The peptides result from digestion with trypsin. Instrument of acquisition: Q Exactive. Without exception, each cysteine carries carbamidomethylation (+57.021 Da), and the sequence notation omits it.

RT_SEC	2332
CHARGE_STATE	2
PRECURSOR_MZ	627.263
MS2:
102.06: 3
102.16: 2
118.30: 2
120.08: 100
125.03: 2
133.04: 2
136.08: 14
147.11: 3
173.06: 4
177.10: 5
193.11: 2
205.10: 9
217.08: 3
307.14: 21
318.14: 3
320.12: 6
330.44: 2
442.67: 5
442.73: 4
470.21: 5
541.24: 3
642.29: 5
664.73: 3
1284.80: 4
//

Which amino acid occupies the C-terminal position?
Lysine (K).

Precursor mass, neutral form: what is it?
Evaluating 2 × (m/z − 1.00728) gives 1252.511 Da.

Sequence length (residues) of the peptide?
10 residues.

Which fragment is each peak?
| m/z | ion |
|---|---|
| 147.11 | y1 +K |
| 307.14 | y2 +C |
| 470.21 | y3 +Y |
| 541.24 | y4 +A |
| 642.29 | y5 +T |
| 205.10 | b2 +FG |
| 320.12 | b3 +D |
| 177.10 | a2 |
| 173.06 | GD internal |
| 102.06 | imm E |
| 120.08 | imm F |
| 133.04 | imm C(cam) |
| 136.08 | imm Y |

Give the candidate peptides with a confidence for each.
FGDEYTAYCK
Reliability: 0.99

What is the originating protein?
Isoprenylcysteine carboxyl methyltransferase (HMPREF9195_01209, A0AA87TEY1, Treponema medium), residues 266 to 275.